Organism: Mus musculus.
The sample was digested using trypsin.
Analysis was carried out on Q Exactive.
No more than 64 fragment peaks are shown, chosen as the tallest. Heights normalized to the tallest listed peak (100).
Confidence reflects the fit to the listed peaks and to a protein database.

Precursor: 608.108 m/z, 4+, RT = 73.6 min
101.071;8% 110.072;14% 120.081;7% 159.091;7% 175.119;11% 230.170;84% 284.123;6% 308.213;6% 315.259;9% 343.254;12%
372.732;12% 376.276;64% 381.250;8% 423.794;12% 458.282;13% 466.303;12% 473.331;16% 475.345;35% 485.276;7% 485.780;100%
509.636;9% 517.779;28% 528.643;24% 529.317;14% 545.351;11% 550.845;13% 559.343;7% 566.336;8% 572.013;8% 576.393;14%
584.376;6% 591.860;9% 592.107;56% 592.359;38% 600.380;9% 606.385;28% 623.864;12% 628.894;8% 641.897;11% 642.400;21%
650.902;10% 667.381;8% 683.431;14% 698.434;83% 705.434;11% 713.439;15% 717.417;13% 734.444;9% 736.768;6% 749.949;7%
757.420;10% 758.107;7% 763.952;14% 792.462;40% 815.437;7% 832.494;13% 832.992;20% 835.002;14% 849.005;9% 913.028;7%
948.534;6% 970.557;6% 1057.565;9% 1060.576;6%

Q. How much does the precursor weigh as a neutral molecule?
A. 2428.403 Da, found by subtracting 1.00728 from the m/z and multiplying the difference by 4.

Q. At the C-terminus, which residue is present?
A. It is arginine (R).

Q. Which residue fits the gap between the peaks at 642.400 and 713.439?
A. The peaks are 71.039 apart, matching alanine (A) with residue mass 71.037.

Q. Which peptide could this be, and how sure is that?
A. [TMT6plex]-IEGLAPK[TMT6plex]LDPEEM[Oxidation]K[TMT6plex]R
Confidence: 0.98

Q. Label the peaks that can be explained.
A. 175.119 [y1], 230.170 [cleaved tag], 315.259 [a1], 343.254 [b1], 485.780 [y6-CH4SO++], 517.779 [y6++], 529.317 [b3], 584.376 [b7++], 592.107 [prec-CH4SO++++], 592.359 [prec-CH4SO++++ M+1], 642.400 [b4], 698.434 [b9++], 713.439 [b5], 970.557 [y13-H2O++]

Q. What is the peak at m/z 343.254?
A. Peak at m/z 343.254, assigned b1: the first residue (I), charge 1+.

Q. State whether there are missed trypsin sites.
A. The count is 2, after K7 and K14.

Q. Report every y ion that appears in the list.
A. y1 and y6.

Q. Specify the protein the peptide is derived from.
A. Mitochondrial import receptor subunit TOM5 homolog (Tomm5, B1AXP6), residues 4 to 18.